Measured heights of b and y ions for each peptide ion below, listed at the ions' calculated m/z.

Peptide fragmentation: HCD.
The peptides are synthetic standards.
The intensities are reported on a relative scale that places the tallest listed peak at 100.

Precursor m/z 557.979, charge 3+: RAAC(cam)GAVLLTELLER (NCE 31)
    686.340 (100) [b7]
    760.420 (92) [y6]
    799.424 (65) [b8]
    587.272 (55) [b6]
    873.504 (46) [y7]
    659.372 (38) [y5]
    530.330 (33) [y4]
    417.246 (22) [y3]
    986.588 (19) [y8]
    400.216 (17) [b8^2]
    175.119 (14) [y1]
    343.674 (14) [b7^2]
    912.508 (13) [b9]
    304.162 (12) [y2]
    294.140 (11) [b6^2]
    516.235 (10) [b5]
    507.282 (7) [b10^2]
    456.758 (3) [b9^2]
    1142.599 (3) [b11]
    1013.556 (2) [b10]

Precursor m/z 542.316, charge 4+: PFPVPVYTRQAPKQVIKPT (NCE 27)
    641.379 (100) [y17^3]
    576.005 (93) [y15^3]
    863.504 (68) [y15^2]
    245.128 (52) [b2]
    690.402 (12) [y18^3]
    120.066 (9) [y1]
    683.067 (8) [b18^3]
    609.028 (7) [y16^3]
    345.213 (5) [y3]
    538.302 (5) [b5]
    608.017 (5) [b16^3]
    765.444 (4) [y13^2]
    441.250 (3) [b4]
    557.366 (3) [y5]
    685.424 (3) [y6]
    455.790 (2) [y8^2]
    555.338 (2) [y10^2]
    628.843 (2) [b11^2]
    683.912 (2) [y12^2]
    741.417 (2) [b13^2]
    814.978 (2) [y14^2]
    342.181 (1) [b3]
    458.297 (1) [y4]
    637.371 (1) [b6]
    913.038 (1) [y16^2]

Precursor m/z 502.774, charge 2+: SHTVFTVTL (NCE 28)
    233.150 (100) [y2]
    132.102 (36) [y1]
    673.330 (36) [b6]
    772.399 (27) [b7]
    572.283 (17) [b5]
    425.214 (14) [b4]
    437.227 (14) [b8^2]
    225.098 (13) [b2]
    873.446 (10) [b8]
    326.146 (9) [b3]
    332.218 (8) [y3]
    337.169 (3) [b6^2]
    386.703 (2) [b7^2]

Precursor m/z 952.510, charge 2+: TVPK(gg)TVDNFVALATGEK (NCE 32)
    852.452 (100) [y15^2]
    1364.706 (20) [y13]
    505.262 (14) [y5]
    434.225 (11) [y4]
    689.383 (11) [y7]
    1049.563 (9) [y10]
    333.177 (8) [y3]
    1164.589 (8) [y11]
    1263.658 (8) [y12]
    618.346 (7) [y6]
    540.314 (6) [b4]
    803.925 (6) [y14^2]
    788.451 (5) [y8]
    935.520 (5) [y9]
    201.123 (4) [b2]
    1703.896 (4) [y15]
    147.113 (3) [y1]

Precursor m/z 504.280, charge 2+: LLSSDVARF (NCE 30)
    781.384 (100) [y7]
    227.175 (23) [b2]
    694.352 (13) [y6]
    894.468 (12) [y8]
    492.293 (10) [y4]
    607.320 (7) [y5]
    393.224 (4) [y3]
    314.207 (3) [b3]
    322.187 (1) [y2]

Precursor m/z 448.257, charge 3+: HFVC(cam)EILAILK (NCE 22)
    557.402 (100) [y5]
    673.276 (85) [b5]
    444.318 (36) [y4]
    786.360 (25) [b6]
    670.486 (22) [y6]
    337.142 (19) [b5^2]
    544.234 (17) [b4]
    279.205 (14) [y5^2]
    384.203 (14) [b3]
    393.684 (13) [b6^2]
    373.281 (7) [y3]
    799.529 (7) [y7]
    260.197 (6) [y2]
    335.747 (6) [y6^2]
    450.226 (5) [b7^2]
    147.113 (4) [y1]